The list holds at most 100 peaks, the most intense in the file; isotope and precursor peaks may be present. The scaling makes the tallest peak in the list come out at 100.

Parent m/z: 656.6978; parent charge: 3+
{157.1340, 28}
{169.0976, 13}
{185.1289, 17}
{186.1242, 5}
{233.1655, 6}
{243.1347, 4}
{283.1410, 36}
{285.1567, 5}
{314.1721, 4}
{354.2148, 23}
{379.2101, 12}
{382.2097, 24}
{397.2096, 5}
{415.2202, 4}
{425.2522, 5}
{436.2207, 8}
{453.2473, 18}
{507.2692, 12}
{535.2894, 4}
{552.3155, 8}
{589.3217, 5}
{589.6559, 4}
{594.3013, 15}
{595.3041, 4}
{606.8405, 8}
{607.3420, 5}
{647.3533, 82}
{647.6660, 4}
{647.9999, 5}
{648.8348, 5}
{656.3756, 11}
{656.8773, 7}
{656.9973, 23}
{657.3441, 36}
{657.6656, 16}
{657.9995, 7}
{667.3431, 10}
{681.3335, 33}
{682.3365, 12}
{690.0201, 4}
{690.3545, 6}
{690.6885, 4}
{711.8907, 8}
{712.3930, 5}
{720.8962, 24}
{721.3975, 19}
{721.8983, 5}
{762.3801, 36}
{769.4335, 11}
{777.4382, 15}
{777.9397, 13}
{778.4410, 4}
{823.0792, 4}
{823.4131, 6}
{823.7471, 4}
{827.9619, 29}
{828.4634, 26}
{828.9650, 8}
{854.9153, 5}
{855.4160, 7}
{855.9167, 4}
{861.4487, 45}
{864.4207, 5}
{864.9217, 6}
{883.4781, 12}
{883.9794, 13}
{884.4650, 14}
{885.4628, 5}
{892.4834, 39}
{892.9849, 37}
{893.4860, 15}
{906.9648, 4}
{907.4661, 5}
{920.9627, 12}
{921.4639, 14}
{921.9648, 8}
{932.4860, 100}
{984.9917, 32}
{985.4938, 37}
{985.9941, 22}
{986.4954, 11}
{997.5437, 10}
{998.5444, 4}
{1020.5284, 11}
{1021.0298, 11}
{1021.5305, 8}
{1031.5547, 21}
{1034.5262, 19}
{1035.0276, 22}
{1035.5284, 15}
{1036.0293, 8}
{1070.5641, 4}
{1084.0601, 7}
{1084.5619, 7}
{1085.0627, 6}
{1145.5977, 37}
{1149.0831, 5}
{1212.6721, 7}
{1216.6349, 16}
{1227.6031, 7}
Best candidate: ALETIEVSKIDGSHRTVL [very high]
Modified residues: none
Monoisotopic mass: 1967.0688 Da
Precursor mass error: +1.4 ppm
Intensity explained: 27%
Cleavages seen: 8 of 17
Protein match: Low-density lipoprotein receptor-related protein 2 (LRP2, P98164)
Residues: 1529-1546
Species: Homo sapiens
Residues the ladder does not order: A1-L2, E6-V7, S8-K9, G12-L18
Annotated peaks: a2 = 157.1340, b2 = 185.1289, b3 = 314.1721, b4-H2O = 397.2096, b4 = 415.2202, y11 2+ = 606.8405, y11 2+ M+1 = 607.3420, y13-H2O 2+ = 711.8907, y13-H2O 2+ M+1 = 712.3930, y13 2+ = 720.8962, y13 2+ M+1 = 721.3975, y13 2+ M+2 = 721.8983, y7 = 769.4335, y14 2+ = 777.4382, y14 2+ M+1 = 777.9397, y14 2+ M+2 = 778.4410, y15 2+ = 827.9619, y15 2+ M+1 = 828.4634, y15 2+ M+2 = 828.9650, y16-H2O 2+ = 883.4781, y16-H2O 2+ M+1 = 883.9794, y8 = 884.4650, y8 M+1 = 885.4628, y16 2+ = 892.4834, y16 2+ M+1 = 892.9849, y16 2+ M+2 = 893.4860, y9 = 997.5437, y9 M+1 = 998.5444, y11 = 1212.6721
Likely also present: FIIQDRC(cam)PHTRDSTIQVVENGESSQGRF/5 at m/z 656.12, with y3 = 379.2101, y4 = 507.2692, y5 = 594.3013, y6 = 681.3335

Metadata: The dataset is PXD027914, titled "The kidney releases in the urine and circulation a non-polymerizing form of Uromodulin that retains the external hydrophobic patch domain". The sample under study is from Homo sapiens. Experimental condition: method: Orbitrap Fusion Lumos, chymotrypsin digest, EThcD. Protein cleavage by chymotrypsin. Ions fragmented via HCD.